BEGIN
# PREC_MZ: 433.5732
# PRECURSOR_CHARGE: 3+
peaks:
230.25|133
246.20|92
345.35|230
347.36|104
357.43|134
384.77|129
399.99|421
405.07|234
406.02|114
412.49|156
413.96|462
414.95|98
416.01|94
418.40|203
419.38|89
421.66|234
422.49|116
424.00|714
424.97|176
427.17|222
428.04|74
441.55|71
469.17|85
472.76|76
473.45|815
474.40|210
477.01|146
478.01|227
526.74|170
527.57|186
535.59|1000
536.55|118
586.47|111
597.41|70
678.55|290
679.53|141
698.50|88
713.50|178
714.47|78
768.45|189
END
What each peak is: 246.20 = y2 | 345.35 = y3 | 473.45 = y4 | 586.47 = y5 | 535.59 = y9^2+ | 399.99 = y10^3+ | 230.25 = b2 | 713.50 = b6 | 357.43 = b6^2+ | 413.96 = b7^2+ | 527.57 = b9^2+ | 405.07 = b7-H2O^2+ | 478.01 = b8^2+ or y8-H2O^2+ | 474.40 = y4 M+1 | 714.47 = b6 M+1
Peptide: TKPEQEIQVAR
P(correct): 99%
Mods: none | Chemical formula: C55H95N17O19 | Calculated mass: 1297.6990 Da | Backbone bonds with an ion: 6 of 10 | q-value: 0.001 | Order not fixed by the main ion series: P3-E6, A10-R11

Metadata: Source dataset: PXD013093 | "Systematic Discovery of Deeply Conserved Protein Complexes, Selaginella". The sample was obtained from Selaginella moellendorffii. Sample conditions: run type: fraction series; material: green tissue; extract: native protein extract, size exclusion chromatography; fraction: SEC fraction 26. The digestion used trypsin. The instrument in this experiment was Orbitrap Fusion Lumos. Expect fragment mass errors of up to 0.5 m/z.